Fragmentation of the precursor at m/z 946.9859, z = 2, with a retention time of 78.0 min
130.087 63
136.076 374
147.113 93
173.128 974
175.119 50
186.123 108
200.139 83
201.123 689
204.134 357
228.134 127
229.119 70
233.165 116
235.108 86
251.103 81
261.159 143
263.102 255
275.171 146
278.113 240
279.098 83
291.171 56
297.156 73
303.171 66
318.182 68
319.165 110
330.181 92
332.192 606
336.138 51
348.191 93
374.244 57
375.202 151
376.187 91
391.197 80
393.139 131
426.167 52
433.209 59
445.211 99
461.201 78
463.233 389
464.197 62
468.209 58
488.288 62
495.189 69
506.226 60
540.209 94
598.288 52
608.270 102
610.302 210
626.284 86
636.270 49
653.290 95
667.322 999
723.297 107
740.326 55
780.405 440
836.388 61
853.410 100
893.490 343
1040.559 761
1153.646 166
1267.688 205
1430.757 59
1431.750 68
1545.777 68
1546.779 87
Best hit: SLFDYNIFLIGFMGAGK
Match probability: 99%
Calculated mass: 1891.9542 Da
Intensity explained: 91%
Cleavages seen: 14 of 16
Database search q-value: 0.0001
From protein: Shikimate kinase (aroK, C7GF23)
Residues: 87-103
Order taken from the database: S1-L2, D4-Y5
Matched peaks: {"y1": 147.113, "y2": 204.134, "y3": 275.171, "y4": 332.192, "y5": 463.233, "y6": 610.302, "y7": 667.322, "y8": 780.405, "y9": 893.490, "y10": 1040.559, "y11": 1153.646, "y12": 1267.688, "y14": 1545.777, "b2": 201.123, "b3": 348.191, "b5": 626.284, "b6": 740.326, "b7": 853.410, "y1-NH3": 130.087, "y2-H2O": 186.123, "b3-H2O": 330.181, "b4-H2O": 445.211, "b5-H2O": 608.270, "b6-NH3": 723.297, "b7-NH3": 836.388, "a2": 173.128, "a5": 598.288, "int NI-CO": 200.139, "int NI": 228.134, "int LF-CO": 233.165, "int FD-CO": 235.108, "int DY-CO": 251.103, "int LF": 261.159, "int FD": 263.102, "int YN": 278.113, "int DY": 279.098, "int IGF": 318.182, "int GFM": 336.138, "int IFL": 374.244, "int NIF": 375.202, "int LFD": 376.187, "int YNI": 391.197, "int DYN": 393.139, "int FDY": 426.167, "int NIFL": 488.288, "int DYNI": 506.226, "int FDYN": 540.209, "imm. Y": 136.076, "y14 isotope": 1546.779}

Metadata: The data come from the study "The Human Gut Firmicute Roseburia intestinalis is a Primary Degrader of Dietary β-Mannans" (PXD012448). Origin (species): Roseburia intestinalis L1-82. Experimental condition: strain: L1-82; genome: PRJNA30005; medium: YCFA with 0.5% glucose; time: mid-exponential phase. Digestion of the proteins employed trypsin. Recorded with HCD fragmentation (instrument: Q Exactive).